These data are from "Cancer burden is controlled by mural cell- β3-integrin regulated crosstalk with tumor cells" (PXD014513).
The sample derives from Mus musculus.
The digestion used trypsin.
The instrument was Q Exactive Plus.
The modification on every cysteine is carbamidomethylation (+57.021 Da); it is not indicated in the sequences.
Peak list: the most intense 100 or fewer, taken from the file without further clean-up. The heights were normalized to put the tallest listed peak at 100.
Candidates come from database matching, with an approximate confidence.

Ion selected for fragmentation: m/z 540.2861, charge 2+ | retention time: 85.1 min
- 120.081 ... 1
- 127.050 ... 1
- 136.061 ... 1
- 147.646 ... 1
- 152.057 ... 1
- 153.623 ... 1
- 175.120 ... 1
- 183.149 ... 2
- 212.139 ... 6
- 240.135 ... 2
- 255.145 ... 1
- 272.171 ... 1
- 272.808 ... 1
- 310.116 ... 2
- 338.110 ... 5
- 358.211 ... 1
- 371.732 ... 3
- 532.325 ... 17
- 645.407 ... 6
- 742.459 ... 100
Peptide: S(ph)GIPIFLPR
Certainty: 0.90
Not ruled out: none
PTMs: phosphorylation on S1; Molecular formula: C48H79N12O14P; Bonds covered: 5 of 8; Protein: Melanophilin (Mlph, Q91V27); Residues: 498-506
Fragment assignments: 120.08 immonium F, 127.05 b2-H3PO4, 175.12 y1, 240.14 b3-H3PO4, 255.15 y2-NH3, 272.17 y2, 310.12 a3, 338.11 b3, 358.21 int. PIF, 371.73 y6++, 532.33 y4, 645.41 y5, 742.46 y6